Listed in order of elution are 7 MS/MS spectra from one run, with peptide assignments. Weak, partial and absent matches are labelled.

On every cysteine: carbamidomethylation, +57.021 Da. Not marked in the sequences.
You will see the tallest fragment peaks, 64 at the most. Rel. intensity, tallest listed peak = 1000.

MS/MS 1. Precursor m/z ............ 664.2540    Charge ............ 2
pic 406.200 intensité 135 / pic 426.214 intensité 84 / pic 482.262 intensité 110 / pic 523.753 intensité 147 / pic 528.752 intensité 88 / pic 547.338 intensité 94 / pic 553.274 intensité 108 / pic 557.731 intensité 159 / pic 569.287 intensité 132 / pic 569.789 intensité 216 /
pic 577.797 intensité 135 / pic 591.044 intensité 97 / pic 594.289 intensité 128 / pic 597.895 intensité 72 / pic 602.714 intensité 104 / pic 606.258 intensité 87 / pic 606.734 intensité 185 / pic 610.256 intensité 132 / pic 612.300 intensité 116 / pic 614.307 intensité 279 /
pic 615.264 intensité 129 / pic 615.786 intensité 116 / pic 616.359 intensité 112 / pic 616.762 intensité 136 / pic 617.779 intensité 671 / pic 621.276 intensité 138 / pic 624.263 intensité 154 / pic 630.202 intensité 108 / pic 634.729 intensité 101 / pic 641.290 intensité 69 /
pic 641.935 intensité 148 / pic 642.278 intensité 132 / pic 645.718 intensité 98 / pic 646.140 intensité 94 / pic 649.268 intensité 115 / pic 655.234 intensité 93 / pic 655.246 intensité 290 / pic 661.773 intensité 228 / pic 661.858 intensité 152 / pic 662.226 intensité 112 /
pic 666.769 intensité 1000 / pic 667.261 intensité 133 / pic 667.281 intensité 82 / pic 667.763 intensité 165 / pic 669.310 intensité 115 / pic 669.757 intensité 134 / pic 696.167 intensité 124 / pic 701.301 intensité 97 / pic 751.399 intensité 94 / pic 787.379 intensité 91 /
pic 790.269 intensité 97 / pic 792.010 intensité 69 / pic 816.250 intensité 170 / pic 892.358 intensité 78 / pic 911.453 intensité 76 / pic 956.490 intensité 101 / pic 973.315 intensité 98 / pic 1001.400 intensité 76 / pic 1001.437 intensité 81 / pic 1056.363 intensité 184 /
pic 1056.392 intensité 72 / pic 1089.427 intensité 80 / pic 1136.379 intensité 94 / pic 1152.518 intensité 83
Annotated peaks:
* 641.290 = y5
* 1056.363 = y8 +DGY[+79.9663]
* 606.734 = y9^2 +R
* 816.250 = b6
* 624.263 = y5-NH3
* 1136.379 = b9-NH3
* 615.264 = p-H3PO4^2
* 655.246 = p-H2O^2
Ranked matches: {"DRDGY[+79.9663]ESSYR": 0.90}

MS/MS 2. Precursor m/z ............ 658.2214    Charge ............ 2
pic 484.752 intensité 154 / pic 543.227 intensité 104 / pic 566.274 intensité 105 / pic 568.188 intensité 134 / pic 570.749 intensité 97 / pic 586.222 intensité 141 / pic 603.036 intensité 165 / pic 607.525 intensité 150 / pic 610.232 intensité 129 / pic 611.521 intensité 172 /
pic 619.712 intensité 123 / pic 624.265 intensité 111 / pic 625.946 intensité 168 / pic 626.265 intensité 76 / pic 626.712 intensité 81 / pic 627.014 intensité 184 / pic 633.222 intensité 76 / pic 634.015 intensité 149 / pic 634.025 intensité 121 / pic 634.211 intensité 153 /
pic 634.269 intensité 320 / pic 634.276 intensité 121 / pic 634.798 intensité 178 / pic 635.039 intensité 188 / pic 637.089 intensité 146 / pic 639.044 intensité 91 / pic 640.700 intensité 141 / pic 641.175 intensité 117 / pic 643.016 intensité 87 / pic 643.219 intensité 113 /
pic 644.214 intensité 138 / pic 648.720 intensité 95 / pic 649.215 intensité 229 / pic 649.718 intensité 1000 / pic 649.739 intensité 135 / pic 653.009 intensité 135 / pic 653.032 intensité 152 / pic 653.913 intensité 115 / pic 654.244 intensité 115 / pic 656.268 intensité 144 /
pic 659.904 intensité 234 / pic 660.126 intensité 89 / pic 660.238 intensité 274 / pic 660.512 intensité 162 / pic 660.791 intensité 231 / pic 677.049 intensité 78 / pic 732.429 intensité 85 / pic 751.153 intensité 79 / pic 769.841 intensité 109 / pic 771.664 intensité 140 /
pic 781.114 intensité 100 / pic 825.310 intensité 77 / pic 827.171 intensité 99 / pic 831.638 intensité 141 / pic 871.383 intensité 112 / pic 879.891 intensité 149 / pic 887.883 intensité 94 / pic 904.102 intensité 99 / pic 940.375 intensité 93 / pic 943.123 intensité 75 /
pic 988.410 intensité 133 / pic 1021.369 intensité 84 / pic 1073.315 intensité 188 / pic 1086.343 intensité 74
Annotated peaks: none made
Ranked matches: no peptide assigned

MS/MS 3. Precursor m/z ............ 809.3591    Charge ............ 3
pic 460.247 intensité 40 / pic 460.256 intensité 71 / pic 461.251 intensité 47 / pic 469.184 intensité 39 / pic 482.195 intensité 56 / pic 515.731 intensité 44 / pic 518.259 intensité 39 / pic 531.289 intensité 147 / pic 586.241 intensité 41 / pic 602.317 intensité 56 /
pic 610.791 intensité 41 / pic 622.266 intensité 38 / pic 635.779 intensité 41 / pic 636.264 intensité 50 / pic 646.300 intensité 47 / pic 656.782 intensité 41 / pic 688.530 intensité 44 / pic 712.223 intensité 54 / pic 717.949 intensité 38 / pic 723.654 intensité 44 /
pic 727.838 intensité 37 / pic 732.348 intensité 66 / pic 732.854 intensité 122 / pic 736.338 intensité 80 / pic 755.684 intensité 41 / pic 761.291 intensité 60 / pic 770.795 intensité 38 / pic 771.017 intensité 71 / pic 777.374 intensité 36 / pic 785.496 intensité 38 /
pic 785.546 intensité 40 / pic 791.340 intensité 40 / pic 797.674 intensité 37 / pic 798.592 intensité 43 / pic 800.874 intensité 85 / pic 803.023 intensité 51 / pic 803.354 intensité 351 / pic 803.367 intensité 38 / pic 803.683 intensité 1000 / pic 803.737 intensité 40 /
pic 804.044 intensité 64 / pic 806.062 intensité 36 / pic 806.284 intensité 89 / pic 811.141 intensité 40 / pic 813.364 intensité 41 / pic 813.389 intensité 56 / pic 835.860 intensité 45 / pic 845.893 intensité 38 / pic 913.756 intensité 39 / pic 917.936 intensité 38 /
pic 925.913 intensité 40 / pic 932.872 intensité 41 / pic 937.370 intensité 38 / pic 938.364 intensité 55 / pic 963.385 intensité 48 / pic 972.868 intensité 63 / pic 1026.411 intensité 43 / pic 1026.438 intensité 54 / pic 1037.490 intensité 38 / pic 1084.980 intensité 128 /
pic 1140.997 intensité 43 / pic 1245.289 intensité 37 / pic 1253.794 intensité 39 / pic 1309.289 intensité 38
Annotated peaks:
* 1026.438 = y10
* 732.348 = y14^2
* 800.874 = y15^2 +H
* 917.936 = y17^2 +PH
* 1084.980 = y20^2 +SCS
* 723.654 = y20^3
* 963.385 = b8
* 482.195 = b8^2
* 736.338 = b13^2
* 937.370 = y9-H2O
* 938.364 = y9-NH3
* 469.184 = y9-H2O^2
* 610.791 = y12-H2O^2
* 1140.997 = y21-NH3^2
* 586.241 = b10-NH3^2
* 635.779 = b11-NH3^2
* 727.838 = b13-NH3^2
* 803.354 = p-H2O^3
* 803.683 = p-NH3^3
Ranked matches: {"QESCSPHHPQVLAQQGSGSS[+79.9663]PK": 0.50, "QESCSPHHPQVLAQQGS[+79.9663]GSSPK": 0.20, "QESCSPHHPQVLAQQGSGS[+79.9663]SPK": 0.15}
The fragments leave the site open.

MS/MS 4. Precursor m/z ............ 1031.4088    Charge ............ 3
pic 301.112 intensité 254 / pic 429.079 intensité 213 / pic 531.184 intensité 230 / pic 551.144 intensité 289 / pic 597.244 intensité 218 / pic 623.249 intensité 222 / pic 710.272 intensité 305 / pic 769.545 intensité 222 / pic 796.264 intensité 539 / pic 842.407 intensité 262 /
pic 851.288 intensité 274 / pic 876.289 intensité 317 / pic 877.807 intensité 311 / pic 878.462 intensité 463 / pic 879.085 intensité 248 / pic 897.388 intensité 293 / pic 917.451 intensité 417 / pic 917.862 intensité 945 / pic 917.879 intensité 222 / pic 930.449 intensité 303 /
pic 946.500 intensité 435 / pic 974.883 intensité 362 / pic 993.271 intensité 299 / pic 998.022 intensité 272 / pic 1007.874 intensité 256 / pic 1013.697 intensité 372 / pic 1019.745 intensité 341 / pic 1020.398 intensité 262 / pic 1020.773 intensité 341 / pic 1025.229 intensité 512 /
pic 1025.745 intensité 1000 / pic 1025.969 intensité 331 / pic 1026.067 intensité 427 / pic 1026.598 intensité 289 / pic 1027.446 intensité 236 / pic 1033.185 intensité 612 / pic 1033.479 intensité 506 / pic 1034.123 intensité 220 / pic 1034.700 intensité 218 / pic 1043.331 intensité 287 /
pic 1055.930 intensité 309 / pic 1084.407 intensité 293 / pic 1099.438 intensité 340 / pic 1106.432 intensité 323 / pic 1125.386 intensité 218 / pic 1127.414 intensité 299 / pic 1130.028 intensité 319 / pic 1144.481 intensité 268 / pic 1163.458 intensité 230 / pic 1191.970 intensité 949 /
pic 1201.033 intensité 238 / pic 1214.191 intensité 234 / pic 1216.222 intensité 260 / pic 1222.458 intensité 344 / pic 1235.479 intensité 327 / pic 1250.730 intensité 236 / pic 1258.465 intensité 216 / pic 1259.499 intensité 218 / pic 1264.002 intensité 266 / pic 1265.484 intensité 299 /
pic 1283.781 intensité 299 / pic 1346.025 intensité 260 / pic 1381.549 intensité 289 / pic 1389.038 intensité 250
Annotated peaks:
* 1055.930 = y22^2
* 1099.438 = y23^2 +S
* 1163.458 = y25^2 +GA
* 1191.970 = y26^2 +G
* 1235.479 = y27^2 +S
* 1264.002 = y28^2 +G
* 1389.038 = y30^2 +SY
* 623.249 = b7
* 710.272 = b8 +S
* 1259.499 = b14
* 1025.745 = p-NH3^3
Ranked matches: {"SGGNSYGSGGASYNPGSHGGY[+79.9663]GGGSGGGSSYQGK": 0.25, "SGGNSYGSGGASYNPGSHGGYGGGSGGGSSY[+79.9663]QGK": 0.20, "SGGNSYGSGGASY[+79.9663]NPGSHGGYGGGSGGGSSYQGK": 0.10, "other": 0.45}
The fragments leave the site open.

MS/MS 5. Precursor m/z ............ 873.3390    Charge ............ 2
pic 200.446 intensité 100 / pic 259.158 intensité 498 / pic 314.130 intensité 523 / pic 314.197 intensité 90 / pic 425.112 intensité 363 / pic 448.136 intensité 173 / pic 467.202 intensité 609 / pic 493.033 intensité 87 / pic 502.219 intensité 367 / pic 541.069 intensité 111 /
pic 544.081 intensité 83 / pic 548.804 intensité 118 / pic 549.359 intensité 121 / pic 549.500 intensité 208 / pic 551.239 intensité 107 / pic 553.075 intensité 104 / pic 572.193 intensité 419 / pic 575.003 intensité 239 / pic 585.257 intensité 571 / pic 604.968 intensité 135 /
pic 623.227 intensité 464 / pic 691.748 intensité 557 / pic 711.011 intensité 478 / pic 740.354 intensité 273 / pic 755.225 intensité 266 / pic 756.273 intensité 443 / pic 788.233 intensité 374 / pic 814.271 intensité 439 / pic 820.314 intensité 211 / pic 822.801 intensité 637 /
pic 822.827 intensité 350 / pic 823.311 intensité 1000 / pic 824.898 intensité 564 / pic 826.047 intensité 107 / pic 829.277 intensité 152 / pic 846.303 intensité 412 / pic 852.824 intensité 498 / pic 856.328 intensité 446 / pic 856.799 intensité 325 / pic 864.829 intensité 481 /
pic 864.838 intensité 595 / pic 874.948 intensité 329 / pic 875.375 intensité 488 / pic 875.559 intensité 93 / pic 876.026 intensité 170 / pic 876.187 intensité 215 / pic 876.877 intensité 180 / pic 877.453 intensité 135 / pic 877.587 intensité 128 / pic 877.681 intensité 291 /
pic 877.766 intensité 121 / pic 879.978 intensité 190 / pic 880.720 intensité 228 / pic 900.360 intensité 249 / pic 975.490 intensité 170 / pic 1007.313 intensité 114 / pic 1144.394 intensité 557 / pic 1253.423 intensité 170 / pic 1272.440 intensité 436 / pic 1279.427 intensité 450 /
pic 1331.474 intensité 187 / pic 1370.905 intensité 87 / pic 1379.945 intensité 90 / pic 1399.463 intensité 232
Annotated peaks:
* 740.354 = y6
* 900.360 = y7 +C
* 572.193 = y8^2 +Y[+79.9663]
* 1331.474 = y10 +ST
* 822.801 = y13^2 +PDT
* 314.130 = b3 +TPD
* 502.219 = b5 +TS
* 846.303 = b7 +TY[+79.9663]
* 1399.463 = b11
* 585.257 = b6-H2O
* 864.829 = p-NH3^2
Ranked matches: {"TPDTSTY[+79.9663]CYETAEK": 0.50, "TPDTSTYCY[+79.9663]ETAEK": 0.45}
The fragments leave the site open.

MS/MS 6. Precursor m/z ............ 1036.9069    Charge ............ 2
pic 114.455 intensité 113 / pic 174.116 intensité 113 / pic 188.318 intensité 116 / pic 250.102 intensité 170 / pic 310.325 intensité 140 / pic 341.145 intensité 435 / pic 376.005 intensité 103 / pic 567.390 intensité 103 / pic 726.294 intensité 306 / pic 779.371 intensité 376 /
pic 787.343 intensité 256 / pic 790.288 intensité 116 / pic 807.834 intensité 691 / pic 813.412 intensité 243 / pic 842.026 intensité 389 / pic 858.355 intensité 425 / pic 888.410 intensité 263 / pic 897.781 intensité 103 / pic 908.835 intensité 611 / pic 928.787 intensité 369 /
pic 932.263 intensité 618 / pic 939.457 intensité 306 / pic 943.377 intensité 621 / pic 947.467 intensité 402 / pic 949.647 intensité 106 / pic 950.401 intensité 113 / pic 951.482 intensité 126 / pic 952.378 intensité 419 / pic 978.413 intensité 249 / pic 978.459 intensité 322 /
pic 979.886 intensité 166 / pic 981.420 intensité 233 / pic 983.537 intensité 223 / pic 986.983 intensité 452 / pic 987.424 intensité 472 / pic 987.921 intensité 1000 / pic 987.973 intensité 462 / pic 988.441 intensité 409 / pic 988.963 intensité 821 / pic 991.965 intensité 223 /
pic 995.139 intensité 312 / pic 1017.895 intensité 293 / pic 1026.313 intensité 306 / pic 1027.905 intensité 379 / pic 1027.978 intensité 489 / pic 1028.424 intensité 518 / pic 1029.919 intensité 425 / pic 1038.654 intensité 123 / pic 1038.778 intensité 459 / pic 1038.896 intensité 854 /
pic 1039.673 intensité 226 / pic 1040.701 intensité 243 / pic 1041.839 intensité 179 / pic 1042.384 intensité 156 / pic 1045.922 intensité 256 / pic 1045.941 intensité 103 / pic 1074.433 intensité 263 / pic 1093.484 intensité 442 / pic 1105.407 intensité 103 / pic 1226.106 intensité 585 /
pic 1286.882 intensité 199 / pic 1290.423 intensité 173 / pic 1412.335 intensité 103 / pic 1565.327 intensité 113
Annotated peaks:
* 858.355 = y6
* 987.424 = y7 +E
* 1074.433 = y8 +S
* 726.294 = b6
* 988.441 = b10-H3PO4
* 987.921 = p-H3PO4^2
* 1027.905 = p-H2O^2
Ranked matches: {"T[+79.9663]ASETRSEGSEY[+79.9663]EEIPK": 0.75, "other": 0.25}

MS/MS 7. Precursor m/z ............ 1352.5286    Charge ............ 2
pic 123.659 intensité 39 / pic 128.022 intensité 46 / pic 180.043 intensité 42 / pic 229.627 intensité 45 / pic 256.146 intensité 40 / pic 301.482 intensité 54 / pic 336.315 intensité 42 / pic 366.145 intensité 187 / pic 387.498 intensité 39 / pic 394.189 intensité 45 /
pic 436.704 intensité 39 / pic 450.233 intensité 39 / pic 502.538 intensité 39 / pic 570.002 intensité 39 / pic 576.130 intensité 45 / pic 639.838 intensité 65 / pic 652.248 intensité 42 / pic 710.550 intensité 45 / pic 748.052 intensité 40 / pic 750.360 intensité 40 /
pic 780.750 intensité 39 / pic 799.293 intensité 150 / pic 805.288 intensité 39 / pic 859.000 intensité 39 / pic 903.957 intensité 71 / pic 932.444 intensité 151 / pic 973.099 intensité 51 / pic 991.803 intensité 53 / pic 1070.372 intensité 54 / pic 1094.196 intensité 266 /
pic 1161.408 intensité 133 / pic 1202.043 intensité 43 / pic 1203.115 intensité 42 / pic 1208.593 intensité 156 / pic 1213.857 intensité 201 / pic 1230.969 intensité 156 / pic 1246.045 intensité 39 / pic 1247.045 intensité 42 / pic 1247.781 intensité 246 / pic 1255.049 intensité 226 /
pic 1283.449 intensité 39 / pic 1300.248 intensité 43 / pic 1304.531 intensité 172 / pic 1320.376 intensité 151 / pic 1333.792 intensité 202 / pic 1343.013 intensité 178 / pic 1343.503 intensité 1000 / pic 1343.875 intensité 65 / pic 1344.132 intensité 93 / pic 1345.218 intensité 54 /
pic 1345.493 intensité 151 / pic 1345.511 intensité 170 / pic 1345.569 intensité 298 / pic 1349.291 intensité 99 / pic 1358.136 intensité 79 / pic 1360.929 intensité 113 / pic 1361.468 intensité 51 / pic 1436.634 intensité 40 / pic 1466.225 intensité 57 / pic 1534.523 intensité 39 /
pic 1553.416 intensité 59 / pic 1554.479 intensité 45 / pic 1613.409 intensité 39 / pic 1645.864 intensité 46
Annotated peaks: none made
Ranked matches: unidentified

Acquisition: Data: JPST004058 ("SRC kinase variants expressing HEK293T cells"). The sample was sourced from Homo sapiens. Recorded for this sample: strain: HEK293T; material: cell lysate; extract: TiO2 phosphopeptide enrichment. Digest: trypsin.